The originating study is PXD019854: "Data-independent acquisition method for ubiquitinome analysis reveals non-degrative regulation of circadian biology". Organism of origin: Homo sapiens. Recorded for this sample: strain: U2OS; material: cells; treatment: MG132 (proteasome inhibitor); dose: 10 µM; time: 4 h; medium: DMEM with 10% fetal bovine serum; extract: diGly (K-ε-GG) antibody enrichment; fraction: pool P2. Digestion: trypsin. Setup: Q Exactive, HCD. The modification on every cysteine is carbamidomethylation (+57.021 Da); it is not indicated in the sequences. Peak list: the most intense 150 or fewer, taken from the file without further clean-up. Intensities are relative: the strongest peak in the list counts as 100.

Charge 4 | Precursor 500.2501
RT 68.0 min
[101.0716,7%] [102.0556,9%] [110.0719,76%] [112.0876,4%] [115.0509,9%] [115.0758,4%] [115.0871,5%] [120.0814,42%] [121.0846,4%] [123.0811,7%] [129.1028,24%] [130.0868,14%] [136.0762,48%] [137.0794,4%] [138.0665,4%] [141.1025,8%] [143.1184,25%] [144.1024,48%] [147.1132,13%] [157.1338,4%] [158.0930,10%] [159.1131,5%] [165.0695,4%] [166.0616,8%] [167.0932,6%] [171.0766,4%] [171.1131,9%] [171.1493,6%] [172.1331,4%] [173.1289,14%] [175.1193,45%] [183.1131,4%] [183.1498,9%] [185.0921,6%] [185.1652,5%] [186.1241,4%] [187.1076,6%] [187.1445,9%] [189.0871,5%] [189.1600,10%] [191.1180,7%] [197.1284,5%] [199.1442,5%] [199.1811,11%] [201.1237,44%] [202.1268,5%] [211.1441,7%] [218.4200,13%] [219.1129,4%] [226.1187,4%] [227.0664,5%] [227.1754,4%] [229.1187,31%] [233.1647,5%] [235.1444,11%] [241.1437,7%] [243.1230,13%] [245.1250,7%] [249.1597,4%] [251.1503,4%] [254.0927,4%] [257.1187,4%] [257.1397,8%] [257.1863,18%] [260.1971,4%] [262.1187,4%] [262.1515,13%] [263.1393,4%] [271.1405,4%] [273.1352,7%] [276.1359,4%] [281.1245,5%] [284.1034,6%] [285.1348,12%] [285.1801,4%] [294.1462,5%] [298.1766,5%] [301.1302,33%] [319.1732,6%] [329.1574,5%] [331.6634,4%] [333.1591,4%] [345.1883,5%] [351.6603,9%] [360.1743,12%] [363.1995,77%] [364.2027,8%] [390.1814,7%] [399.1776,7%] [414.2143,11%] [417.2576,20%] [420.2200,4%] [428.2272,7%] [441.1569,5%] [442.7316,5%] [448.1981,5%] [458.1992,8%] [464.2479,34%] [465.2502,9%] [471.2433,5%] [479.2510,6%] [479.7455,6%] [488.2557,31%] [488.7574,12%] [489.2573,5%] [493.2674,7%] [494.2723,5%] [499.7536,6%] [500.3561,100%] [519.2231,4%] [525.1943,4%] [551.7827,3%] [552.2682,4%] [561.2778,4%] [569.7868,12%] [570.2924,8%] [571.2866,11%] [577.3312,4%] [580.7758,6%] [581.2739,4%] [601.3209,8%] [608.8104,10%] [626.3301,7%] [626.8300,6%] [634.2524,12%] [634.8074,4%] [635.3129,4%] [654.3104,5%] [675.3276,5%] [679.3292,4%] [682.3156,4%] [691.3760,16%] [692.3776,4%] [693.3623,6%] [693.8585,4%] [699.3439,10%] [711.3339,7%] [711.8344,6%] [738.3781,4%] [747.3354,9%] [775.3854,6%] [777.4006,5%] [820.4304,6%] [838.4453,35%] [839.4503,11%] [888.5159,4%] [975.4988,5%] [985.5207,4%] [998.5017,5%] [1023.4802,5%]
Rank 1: M(ox)K(gg)EDILYHFNLTTSR 99%
Error: +1.8 ppm; Explained intensity: 52%; Source protein: Uridine phosphorylase 1 (UPP1, Q16831); Residues: 29-43; Order not shown by the fragments: M1-K2
Peak identities:
| m/z | ion |
|---|---|
| 102.0556 | imm. E |
| 110.0719 | imm. H |
| 112.0876 | imm. R-NH3 |
| 120.0814 | imm. F |
| 121.0846 | imm. F+i |
| 136.0762 | imm. Y |
| 137.0794 | imm. Y+i |
| 158.0930 | y1-NH3 |
| 171.0766 | int. TS-H2O |
| 175.1193 | y1 |
| 189.0871 | int. TS |
| 199.1811 | int. IL-CO |
| 201.1237 | int. DI-CO |
| 202.1268 | int. DI-CO+i |
| 227.1754 | int. IL |
| 229.1187 | int. DI |
| 245.1250 | y2-NH3 |
| 257.1397 | int. HF-CO |
| 262.1187 | int. FN |
| 262.1515 | y2 |
| 273.1352 | int. YH-CO |
| 285.1348 | int. HF |
| 301.1302 | int. YH |
| 345.1883 | y3-H2O |
| 363.1995 | y3 |
| 364.2027 | y3+i |
| 390.1814 | b2 |
| 399.1776 | int. HFN |
| 414.2143 | int. LYH |
| 448.1981 | int. YHF |
| 464.2479 | y4 |
| 465.2502 | y4+i |
| 471.2433 | int. EDIL |
| 479.2510 | y8-H2O²⁺ |
| 479.7455 | y8-NH3²⁺ |
| 488.2557 | y8²⁺ |
| 488.7574 | y8²⁺+i |
| 489.2573 | y8²⁺+2i |
| 519.2231 | b3 |
| 561.2778 | y9-NH3²⁺ |
| 569.7868 | y9²⁺ |
| 570.2924 | y9²⁺+i |
| 577.3312 | y5 |
| 580.7758 | b8²⁺ |
| 581.2739 | b8²⁺+i |
| 626.3301 | y10²⁺ |
| 626.8300 | y10²⁺+i |
| 634.2524 | b4 |
| 654.3104 | b9²⁺ |
| 691.3760 | y6 |
| 692.3776 | y6+i |
| 711.3339 | b10²⁺ |
| 711.8344 | b10²⁺+i |
| 747.3354 | b5 |
| 820.4304 | y7-H2O |
| 838.4453 | y7 |
| 839.4503 | y7+i |
| 975.4988 | y8 |
| 1023.4802 | b7 |